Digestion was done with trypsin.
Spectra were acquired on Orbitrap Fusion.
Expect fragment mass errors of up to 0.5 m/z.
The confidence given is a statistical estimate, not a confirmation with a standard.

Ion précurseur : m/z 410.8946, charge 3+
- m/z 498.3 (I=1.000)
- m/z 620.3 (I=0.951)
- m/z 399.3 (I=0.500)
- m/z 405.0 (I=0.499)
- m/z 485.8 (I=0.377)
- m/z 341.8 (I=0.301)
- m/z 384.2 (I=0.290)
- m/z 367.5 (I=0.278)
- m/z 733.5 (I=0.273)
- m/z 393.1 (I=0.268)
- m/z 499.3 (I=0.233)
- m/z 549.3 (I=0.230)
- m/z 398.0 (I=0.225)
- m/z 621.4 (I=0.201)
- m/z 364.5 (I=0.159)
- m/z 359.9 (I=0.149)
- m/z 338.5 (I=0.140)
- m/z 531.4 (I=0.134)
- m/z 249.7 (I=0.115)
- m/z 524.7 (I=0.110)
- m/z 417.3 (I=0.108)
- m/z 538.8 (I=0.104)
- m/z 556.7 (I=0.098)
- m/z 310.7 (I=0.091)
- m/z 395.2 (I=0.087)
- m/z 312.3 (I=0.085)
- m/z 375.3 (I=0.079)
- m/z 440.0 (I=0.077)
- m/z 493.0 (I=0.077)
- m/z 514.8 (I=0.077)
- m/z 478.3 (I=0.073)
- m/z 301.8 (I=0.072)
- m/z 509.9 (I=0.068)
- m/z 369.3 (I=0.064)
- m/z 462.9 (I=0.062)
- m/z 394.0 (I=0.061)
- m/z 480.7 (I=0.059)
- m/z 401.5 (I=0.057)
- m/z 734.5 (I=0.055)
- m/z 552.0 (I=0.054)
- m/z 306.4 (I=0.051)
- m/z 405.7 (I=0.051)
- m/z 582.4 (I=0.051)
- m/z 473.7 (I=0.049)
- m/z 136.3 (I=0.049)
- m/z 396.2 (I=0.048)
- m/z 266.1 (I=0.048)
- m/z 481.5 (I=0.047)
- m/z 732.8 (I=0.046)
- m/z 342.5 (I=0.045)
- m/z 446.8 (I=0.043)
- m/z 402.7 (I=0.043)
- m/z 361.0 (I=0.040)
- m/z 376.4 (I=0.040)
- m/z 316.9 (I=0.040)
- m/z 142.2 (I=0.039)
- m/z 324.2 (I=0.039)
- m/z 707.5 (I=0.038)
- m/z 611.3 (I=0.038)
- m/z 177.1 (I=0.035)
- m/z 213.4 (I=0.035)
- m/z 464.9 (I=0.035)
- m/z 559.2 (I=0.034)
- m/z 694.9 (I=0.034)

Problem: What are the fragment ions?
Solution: y2 = 312.3; y3 = 399.3; y4 = 498.3; y4++ = 249.7; y5 = 611.3; y5++ = 306.4; y6++ = 341.8; b5 = 549.3; b6 = 620.3; b6++ = 310.7; b7 = 733.5; b7++ = 367.5; p-H2O+++ = 405.0; y4 isotope = 499.3; b6 isotope = 621.4; b7 isotope = 734.5

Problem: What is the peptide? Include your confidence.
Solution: RAGYTAIVSHR
Confidence: secure